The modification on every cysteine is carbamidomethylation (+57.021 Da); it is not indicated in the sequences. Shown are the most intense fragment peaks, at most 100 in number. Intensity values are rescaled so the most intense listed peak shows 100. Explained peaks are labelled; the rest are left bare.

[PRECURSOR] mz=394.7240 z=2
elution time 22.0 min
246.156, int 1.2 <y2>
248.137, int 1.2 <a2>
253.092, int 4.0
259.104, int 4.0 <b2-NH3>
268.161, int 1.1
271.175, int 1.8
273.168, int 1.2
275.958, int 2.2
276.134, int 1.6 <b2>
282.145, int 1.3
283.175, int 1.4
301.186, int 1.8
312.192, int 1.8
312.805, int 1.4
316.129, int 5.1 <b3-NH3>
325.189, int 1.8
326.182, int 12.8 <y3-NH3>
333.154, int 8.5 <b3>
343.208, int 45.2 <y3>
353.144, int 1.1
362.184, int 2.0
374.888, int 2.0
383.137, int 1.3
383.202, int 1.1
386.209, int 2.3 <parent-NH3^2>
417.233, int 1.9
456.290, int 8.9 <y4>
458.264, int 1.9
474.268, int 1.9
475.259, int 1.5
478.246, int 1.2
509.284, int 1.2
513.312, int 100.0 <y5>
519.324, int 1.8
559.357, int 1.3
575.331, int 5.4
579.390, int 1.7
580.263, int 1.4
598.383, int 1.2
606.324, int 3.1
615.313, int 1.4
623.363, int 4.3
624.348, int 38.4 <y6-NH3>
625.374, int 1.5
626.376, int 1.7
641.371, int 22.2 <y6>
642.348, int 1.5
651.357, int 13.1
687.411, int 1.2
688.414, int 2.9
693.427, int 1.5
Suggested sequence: FQGLPAR, probability 99%
Modified residues: none; Molecular formula: C36H57N11O9; Bonds covered: 5 of 6; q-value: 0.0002; From protein: Urocanate hydratase (hutU, B8H2R9); Species: Caulobacter vibrioides; Neutral mass: 787.433 Da

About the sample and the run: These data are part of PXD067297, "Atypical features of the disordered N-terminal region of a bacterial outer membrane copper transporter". The sample was prepared from Caulobacter vibrioides NA1000. The sample: strain: NA1000; medium: PYE. Proteins were cut into peptides with trypsin. Instrument of acquisition: timsTOF Pro.